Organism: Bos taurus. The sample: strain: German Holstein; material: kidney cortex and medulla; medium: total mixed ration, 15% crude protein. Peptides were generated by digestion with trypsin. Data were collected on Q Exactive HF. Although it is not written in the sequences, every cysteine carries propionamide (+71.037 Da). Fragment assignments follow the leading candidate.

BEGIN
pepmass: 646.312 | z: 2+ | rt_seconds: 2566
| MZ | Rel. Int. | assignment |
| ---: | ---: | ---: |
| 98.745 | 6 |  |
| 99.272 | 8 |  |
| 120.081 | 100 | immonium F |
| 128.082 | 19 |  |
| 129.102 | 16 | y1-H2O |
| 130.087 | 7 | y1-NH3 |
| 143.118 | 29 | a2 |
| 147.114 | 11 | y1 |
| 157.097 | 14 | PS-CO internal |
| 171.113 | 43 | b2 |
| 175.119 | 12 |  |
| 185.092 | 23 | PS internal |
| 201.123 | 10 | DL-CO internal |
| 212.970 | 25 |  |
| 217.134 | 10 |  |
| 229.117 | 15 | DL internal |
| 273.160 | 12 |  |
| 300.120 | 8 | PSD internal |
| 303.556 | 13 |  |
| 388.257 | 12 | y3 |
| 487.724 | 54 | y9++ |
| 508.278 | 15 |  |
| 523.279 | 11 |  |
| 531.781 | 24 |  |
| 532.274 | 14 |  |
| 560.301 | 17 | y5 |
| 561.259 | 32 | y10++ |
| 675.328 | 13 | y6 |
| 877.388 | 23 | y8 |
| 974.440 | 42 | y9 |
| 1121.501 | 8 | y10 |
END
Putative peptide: AVFPSDDGDLQK
Probability: 99%
Bonds covered: 7 of 11; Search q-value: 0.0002; Measured neutral mass: 1290.609 Da; Specificity: one end was not made by the enzyme